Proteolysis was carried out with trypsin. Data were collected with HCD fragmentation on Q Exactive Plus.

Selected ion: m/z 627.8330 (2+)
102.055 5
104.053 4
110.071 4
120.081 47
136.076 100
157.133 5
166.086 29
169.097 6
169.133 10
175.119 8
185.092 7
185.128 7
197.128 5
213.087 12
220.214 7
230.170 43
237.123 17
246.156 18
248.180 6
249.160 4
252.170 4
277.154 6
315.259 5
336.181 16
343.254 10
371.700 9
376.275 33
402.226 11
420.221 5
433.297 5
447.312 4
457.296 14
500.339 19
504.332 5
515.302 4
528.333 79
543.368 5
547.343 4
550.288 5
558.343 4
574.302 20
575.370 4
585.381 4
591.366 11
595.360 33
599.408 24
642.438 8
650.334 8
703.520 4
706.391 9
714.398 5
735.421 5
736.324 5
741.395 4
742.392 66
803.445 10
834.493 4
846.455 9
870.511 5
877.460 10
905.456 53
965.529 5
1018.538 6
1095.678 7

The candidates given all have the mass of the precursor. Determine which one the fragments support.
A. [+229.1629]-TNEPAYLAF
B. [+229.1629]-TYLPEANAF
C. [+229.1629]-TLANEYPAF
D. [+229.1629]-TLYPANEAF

A, namely [+229.1629]-TNEPAYLAF. Counting the matched b and y ions gives 6 for A, 3 for B, 3 for C and 3 for D.

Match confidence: almost certain
Labelled peaks: 102.055 E immonium | 120.081 F immonium | 136.076 Y immonium | 166.086 y1 | 230.170 tag ion | 237.123 y2 | 574.302 b3 | 714.398 a5 | 742.392 b5 | 877.460 a6 | 905.456 b6 | 1018.538 b7